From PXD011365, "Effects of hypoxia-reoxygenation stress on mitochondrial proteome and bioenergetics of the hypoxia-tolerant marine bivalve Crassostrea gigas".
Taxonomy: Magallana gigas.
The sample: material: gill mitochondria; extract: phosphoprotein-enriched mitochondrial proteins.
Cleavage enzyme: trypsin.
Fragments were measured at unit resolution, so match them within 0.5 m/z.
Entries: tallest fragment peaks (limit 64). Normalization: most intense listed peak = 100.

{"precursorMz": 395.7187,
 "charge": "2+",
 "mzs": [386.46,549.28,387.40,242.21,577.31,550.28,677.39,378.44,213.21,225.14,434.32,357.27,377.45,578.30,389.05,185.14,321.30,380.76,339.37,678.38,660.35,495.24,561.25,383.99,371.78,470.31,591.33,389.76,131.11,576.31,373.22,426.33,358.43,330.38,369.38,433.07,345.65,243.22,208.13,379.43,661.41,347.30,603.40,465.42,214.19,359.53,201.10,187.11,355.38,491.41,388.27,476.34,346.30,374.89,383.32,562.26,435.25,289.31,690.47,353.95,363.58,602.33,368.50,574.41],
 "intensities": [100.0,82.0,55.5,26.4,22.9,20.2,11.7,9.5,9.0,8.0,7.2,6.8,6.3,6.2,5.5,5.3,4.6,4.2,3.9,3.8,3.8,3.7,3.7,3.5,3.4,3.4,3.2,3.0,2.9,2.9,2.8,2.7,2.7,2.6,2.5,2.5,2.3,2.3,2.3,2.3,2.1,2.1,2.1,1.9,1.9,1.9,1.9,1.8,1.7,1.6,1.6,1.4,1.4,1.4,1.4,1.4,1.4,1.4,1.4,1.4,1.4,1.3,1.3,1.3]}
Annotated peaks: 321.30 (y3 +SSK), 434.32 (y4 +I), 549.28 (y5 +D), 677.39 (y6 +Q), 242.21 (b2 +LQ), 357.27 (b3 +D), 470.31 (b4 +I), 660.35 (y6-NH3), 225.14 (b2-NH3), 386.46 (prec-H2O++), 435.25 (y4 13C), 550.28 (y5 13C), 661.41 (y6-NH3 13C), 678.38 (y6 13C)
Top hit: LQDISSK
Chance of being right: 0.85
Mods: none
Formula: C33H59N9O13
Monoisotopic mass: 789.4232 Da
Error: -0.5 ppm
Matched intensity: 57%
Bond coverage: 4 of 6
Residues the ladder does not order: S5-K7